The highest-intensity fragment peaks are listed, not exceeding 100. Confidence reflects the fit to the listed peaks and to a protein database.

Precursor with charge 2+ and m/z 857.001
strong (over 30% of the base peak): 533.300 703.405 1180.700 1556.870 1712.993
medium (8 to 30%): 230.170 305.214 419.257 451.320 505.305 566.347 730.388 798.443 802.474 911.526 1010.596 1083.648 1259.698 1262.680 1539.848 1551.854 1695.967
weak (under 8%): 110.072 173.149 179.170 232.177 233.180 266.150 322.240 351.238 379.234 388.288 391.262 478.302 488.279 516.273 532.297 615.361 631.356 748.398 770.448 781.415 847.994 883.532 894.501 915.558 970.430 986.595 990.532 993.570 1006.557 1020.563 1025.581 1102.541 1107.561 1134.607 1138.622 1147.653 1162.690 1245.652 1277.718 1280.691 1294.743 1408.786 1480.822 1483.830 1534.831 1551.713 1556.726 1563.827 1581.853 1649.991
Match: [+304.2071]-NNPPAIVHDK[+304.2071] (prob. 99%)
Mods: a TMTpro tag on the N-terminus and a TMTpro tag on K10 | Formula: C64[13C]14H127N17[15N]4O21 | Monoisotopic mass: 1711.9866 Da | Bond coverage: 9 of 9 | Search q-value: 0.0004 | Taxon: Python bivittatus | Measured neutral mass: 1711.987 Da
Peaks accounted for: 110.072 is imm. H | 266.150 is int(PPA) | 305.214 is whole tag | 379.234 is int(PPAI) | 391.262 is a1 | 419.257 is b1 | 451.320 is y1 | 478.302 is int(PPAIV) | 505.305 is a2 | 516.273 is b2-17 | 533.300 is b2 | 566.347 is y2 | 615.361 is int(PPAIVH) | 703.405 is y3 | 770.448 is a5 | 781.415 is b5-17 | 798.443 is b5 | 802.474 is y4 | 847.994 is precursor-18^2+ | 883.532 is a6 | 894.501 is b6-17 | 911.526 is b6 | 915.558 is y5 | 986.595 is y6 | 993.570 is b7-17 | 1010.596 is b7 | 1083.648 is y7 | 1147.653 is b8 | 1162.690 is y8-18 | 1180.700 is y8 | 1245.652 is b9-17 | 1262.680 is b9 | 1277.718 is y9-17 | 1294.743 is y9 | 1712.993 is precursor

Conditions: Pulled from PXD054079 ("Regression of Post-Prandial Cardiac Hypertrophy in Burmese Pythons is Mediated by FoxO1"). Taxon: Python bivittatus. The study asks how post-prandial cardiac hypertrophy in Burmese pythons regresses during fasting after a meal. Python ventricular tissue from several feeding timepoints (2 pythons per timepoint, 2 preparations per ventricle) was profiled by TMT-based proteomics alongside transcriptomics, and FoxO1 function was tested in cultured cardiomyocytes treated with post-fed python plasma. The sample: material: heart ventricle tissue; mixed: pooled feeding timepoints (TMT multiplex). Peptides were generated by digestion with trypsin. MS used: Q Exactive HF-X. Where isotope peaks gave a fragment's charge, it was converted to its singly charged m/z.